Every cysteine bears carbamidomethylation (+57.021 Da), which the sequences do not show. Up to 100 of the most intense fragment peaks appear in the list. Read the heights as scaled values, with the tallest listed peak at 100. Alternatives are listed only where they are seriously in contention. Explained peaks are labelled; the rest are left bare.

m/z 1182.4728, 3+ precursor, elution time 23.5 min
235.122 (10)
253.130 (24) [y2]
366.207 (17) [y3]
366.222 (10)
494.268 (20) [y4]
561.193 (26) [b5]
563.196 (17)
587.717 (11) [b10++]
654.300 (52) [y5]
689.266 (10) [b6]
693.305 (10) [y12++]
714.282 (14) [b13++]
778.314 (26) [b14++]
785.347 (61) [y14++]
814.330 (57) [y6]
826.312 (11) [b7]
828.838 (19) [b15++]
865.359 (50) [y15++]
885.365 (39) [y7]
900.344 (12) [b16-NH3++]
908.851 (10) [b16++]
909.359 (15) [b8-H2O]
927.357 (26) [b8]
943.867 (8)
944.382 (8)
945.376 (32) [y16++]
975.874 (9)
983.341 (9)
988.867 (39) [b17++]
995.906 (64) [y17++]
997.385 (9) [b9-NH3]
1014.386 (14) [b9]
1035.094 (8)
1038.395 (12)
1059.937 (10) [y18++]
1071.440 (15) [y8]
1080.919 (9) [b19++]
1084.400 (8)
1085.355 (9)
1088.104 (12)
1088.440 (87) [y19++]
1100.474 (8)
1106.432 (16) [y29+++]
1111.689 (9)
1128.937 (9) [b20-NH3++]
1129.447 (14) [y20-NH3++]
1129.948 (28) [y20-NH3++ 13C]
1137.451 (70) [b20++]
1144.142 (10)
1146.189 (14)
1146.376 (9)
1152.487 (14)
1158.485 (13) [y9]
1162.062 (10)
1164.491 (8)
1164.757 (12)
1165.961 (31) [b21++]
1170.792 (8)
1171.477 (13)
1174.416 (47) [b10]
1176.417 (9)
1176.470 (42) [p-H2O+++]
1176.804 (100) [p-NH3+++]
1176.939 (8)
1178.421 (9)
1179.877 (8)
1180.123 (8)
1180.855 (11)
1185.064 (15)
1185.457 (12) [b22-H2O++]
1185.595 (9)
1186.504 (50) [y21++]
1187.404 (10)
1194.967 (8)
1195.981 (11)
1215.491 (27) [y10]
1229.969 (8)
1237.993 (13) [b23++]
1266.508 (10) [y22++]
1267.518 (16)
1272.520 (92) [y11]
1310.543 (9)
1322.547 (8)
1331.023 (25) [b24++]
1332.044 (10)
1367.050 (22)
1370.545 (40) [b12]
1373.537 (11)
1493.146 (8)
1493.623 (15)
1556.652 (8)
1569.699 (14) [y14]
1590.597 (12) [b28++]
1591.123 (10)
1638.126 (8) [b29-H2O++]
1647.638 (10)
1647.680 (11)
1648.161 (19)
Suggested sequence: DIGCDQHTSCPVGQTCCPSLGGSWACCQLPH
Conf.: very strong
Modified residues: only the fixed ones; Formula: C142H217N45O50S6; Calculated mass: 3544.4145 Da; Error: -5.1 ppm; Intensity explained: 74%; Protein match: Progranulin (GRN, P28799); Specificity: one end was not made by the enzyme

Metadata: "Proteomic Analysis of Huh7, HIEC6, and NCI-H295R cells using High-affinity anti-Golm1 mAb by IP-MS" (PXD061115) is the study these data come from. Sample origin: Homo sapiens. Experimental condition: strain: NCI-H295R; treatment: control IgG pull-down; extract: immunoprecipitation. Peptides were produced with trypsin as the protease. Note that the instrument was Bruker Daltonics timsTOF series.